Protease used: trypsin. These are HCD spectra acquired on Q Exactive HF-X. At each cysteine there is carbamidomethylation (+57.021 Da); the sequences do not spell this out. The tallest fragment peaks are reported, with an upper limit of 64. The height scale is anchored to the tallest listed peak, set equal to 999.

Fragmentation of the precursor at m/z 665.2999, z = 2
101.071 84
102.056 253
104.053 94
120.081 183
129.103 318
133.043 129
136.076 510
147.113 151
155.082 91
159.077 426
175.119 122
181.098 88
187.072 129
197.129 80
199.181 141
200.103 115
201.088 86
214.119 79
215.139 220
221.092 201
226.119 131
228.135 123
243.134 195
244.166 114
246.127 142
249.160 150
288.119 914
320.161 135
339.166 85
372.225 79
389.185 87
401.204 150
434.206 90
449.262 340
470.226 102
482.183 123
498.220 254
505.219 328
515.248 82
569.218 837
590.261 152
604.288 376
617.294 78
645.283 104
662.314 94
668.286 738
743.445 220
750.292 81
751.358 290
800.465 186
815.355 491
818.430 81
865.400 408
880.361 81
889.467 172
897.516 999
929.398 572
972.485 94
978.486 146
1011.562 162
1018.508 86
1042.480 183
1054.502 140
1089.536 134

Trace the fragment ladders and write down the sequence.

The 2+ precursor at m/z 665.2999 corresponds to a neutral mass of 1328.585 Da.

y series, read from the C-terminus, beginning at water plus a proton (19.018):
y1 175.119: +156.101 = R
y3 482.183: +307.064 = a gap, perhaps C(+57.02) + M(+15.99)
y4 569.218: +87.035 = S
y5 668.286: +99.068 = V
y6 815.355: +147.069 = F
y7 929.398: +114.043 = N
y8 1042.480: +113.082 = L/I
Subtract the last y ion from the whole peptide (MH+): 287.11 = a gap, perhaps T + W

b series, reading in from the N-terminus, initial value a proton (1.007):
b2 159.077: +158.070 = a gap, perhaps A + S, or G + T
b3 288.119: +129.042 = E
b4 401.204: +113.085 = L/I
b5 515.248: +114.044 = N
b6 662.314: +147.066 = F

So far the sequence reads [158.070 Da]ELNFVS[307.064 Da]R, with masses in place of the unread parts. Any L could be I.

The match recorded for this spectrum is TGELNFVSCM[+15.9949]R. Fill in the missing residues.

The gap of 158.070 is TG, calculated 158.069.
The gap of 307.064 is C[+57.0215]M[+15.9949], calculated 307.066.
Peptide mass: 1328.585 Da (calculated).

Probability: 0.99
Annotation: 175.12 = y1, 482.18 = y3, 569.22 = y4, 668.29 = y5, 815.36 = y6, 929.40 = y7, 1042.48 = y8, 159.08 = b2, 288.12 = b3, 401.20 = b4, 515.25 = b5, 662.31 = b6, 505.22 = y4-64, 604.29 = y5-64, 751.36 = y6-64, 865.40 = y7-64, 978.49 = y8-64, 498.22 = b5-17, 645.28 = b6-17, 102.06 = immonium E, 104.05 = immonium M, 120.08 = immonium F, 133.04 = immonium C(cam)
Another precursor seems to contribute: YGVNPGPIVGTTR [z=2] - 221.09 = b2, 320.16 = b3, 434.21 = b4, 743.45 = y7, 800.47 = y8, 897.52 = y9, 1011.56 = y10